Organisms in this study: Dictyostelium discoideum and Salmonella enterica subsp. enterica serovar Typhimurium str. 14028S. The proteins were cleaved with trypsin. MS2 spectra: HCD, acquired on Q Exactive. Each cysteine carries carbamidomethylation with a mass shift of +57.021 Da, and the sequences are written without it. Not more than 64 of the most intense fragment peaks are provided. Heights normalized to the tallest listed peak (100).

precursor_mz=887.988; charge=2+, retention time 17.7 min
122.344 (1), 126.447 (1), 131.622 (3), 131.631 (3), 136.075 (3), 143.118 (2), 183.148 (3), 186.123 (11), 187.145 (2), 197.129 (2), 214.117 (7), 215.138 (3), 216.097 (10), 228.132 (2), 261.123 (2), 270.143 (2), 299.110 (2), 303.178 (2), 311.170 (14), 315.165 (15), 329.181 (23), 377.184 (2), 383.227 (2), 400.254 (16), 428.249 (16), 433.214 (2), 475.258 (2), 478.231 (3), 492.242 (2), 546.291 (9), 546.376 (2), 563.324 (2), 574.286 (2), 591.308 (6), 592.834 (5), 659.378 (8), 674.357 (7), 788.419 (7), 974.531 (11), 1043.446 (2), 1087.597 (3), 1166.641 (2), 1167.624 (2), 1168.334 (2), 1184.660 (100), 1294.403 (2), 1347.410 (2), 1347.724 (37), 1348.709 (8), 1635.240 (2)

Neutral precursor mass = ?
Subtract 1.00728 from the m/z and multiply the result by 2: 1773.961 Da.

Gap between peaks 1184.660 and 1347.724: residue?
A difference of 163.064 is observed; it matches tyrosine (Y), residue mass 163.063.

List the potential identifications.
ITNVYPLSVELASNVR (confident)

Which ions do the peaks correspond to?
y11 = 1184.660, y12 = 1347.724, b3 = 329.181, a4 = 400.254, b4 = 428.249, int TNV = 315.165, b3-H2O = 311.170, int NV-CO = 186.123, y9 = 974.531, int TN = 216.097, y5 = 546.291, y6 = 659.378, int NV = 214.117, y12++ = 674.357, y7 = 788.419, b5 = 591.308, y11++ = 592.834, y10 = 1087.597, b2 = 215.138, Y immonium = 136.075, b5-NH3 = 574.286, y11-H2O = 1166.641, y4 = 475.258, b2-H2O = 197.129, a2 = 187.145, int YP = 261.123, y11-NH3 = 1167.624

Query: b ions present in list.
b2, b3, b4 and b5.

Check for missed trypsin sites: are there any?
None present.